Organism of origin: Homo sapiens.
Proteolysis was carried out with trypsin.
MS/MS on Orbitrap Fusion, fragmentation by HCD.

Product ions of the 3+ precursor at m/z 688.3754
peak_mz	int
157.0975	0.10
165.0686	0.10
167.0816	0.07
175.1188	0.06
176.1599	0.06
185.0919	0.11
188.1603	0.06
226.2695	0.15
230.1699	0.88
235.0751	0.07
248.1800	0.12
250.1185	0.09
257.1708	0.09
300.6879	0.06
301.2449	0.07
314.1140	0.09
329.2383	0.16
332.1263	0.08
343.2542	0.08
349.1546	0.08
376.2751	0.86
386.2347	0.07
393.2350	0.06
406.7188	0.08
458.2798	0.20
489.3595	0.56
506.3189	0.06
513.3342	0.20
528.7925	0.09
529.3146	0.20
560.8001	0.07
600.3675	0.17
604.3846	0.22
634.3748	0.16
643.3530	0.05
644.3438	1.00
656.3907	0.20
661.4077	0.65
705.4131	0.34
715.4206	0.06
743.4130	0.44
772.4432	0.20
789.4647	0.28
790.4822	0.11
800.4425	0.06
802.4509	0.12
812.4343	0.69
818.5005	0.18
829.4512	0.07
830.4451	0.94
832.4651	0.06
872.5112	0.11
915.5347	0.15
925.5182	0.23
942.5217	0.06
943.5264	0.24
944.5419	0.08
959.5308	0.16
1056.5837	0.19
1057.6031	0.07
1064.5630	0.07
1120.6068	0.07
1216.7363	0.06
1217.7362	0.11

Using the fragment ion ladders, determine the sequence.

The precursor appears at m/z 688.3754 with charge 3+; its neutral mass is 2062.104 Da.

With water plus a proton (19.018) as the starting point, the y ladder from the C-terminus reads:
y1 376.2751: +357.2573 = K(+229.16)
y2 489.3595: +113.0844 = L/I
y3 604.3846: +115.0251 = D
y4 661.4077: +57.0231 = G
y5 789.4647: +128.0570 = Q
Whole peptide (MH+) minus the last y ion: 1273.65 = an open gap

The b-ion series, read from the N-terminus, with a start of 1.007 (one proton):
b1 329.2383: +328.2310 = V with the terminal +229.16
b2 458.2798: +129.0415 = E
b3 529.3146: +71.0348 = A
b4 644.3438: +115.0292 = D
b5 743.4130: +99.0692 = V
b6 830.4451: +87.0321 = S
b7 943.5264: +113.0813 = L/I

Across the two ladders, b 943.5264 to the complement of y 789.4647: 331.13 = an open gap

Combined: (tmt)-VEADVSL{331.13}QGDLK(tmt). These steps give only the mass of each gap. L = Leu or Ile.

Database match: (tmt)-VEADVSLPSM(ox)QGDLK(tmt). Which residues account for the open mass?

331.13: PSM(ox), 331.120 by calculation
Its calculated mass is 2062.102 Da, and the precursor gives 2062.104.

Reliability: very strong
Peak assignments: b4 = 644.3438; b6 = 830.4451; intact tag = 230.1699; y1 = 376.2751; b6-H2O = 812.4343; y4 = 661.4077; y2 = 489.3595; b5 = 743.4130; y5 = 789.4647; b7 = 943.5264; b7-H2O = 925.5182; y3 = 604.3846; b2 = 458.2798; y5-NH3 = 772.4432; b3 = 529.3146; y8-CH4SO = 1056.5837; b1 = 329.2383; y7-CH4SO = 959.5308; a7 = 915.5347; a6 = 802.4509; internal PS = 185.0919; internal PS-CO = 157.0975; internal PSM(ox)-H2O = 314.1140; internal PSM(ox) = 332.1263; y8²⁺ = 560.8001; internal SM(ox) = 235.0751; a1 = 301.2449; internal PS-H2O = 167.0816; y5-H2O²⁺ = 386.2347; a5 = 715.4206